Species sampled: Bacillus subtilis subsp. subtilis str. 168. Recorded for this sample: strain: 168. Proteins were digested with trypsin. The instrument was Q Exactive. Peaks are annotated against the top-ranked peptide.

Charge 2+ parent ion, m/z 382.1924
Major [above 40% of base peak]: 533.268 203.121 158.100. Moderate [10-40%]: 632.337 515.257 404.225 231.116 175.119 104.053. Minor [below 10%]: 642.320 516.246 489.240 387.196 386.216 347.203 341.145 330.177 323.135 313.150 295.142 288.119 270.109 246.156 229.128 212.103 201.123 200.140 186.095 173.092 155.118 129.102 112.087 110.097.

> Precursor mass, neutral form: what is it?
The neutral mass is 762.370 Da, from (m/z − 1.00728) × 2.

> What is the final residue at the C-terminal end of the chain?
Arginine [R].

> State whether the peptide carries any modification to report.
No, there is none to report.

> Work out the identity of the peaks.
104.05 (immonium M) | 112.09 (immonium R-NH3) | 173.09 (internal-TA) | 175.12 (y1) | 203.12 (a2) | 229.13 (y2-NH3) | 231.12 (b2) | 246.16 (y2) | 270.11 (internal-EGT-H2O) | 288.12 (internal-EGT) | 330.18 (y3-NH3) | 347.20 (y3) | 386.22 (y4-H2O) | 387.20 (y4-NH3) | 404.23 (y4) | 515.26 (y5-H2O) | 516.25 (y5-NH3) | 533.27 (y5) | 632.34 (y6)

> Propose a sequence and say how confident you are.
MVEGTAR
Reliability: 99%

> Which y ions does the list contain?
y1, y2, y3, y4, y5 and y6.

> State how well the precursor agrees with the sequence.
From the calculated m/z, 382.1920, an error of +1.1 ppm follows.

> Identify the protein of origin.
Large ribosomal subunit protein uL11 (rplK, Q06796), residues 127 to 133.